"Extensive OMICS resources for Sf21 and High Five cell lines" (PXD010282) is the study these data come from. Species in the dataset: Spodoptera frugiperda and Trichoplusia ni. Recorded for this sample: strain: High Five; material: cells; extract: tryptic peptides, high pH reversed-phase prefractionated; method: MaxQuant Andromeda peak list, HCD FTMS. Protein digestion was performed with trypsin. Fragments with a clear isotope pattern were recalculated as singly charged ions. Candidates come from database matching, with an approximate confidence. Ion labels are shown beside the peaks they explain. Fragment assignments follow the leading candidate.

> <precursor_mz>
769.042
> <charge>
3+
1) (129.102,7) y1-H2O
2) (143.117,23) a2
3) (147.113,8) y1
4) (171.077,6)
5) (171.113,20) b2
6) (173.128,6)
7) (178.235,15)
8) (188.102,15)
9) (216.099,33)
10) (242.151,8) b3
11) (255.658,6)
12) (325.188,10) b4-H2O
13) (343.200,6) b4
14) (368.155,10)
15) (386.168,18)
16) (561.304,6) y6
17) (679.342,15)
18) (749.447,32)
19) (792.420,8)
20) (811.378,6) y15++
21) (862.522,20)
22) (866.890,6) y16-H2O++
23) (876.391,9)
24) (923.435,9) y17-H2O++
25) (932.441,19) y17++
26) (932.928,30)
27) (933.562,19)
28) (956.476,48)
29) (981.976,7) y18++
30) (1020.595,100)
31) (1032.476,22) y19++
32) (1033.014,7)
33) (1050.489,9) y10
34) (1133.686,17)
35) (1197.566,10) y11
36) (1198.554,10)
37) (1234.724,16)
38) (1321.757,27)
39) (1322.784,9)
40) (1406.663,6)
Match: GLATVIESEAHFQTEMANAGTK (confidence 90%)
Elemental formula: C98H157N27O35S | Theoretical neutral mass: 2304.1056 Da | Explained intensity: 27% | Backbone bonds with an ion: 9 of 21 | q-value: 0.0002 | From protein: Thioredoxin-like protein 1 (LOC113494522, A0A7E5VKA2)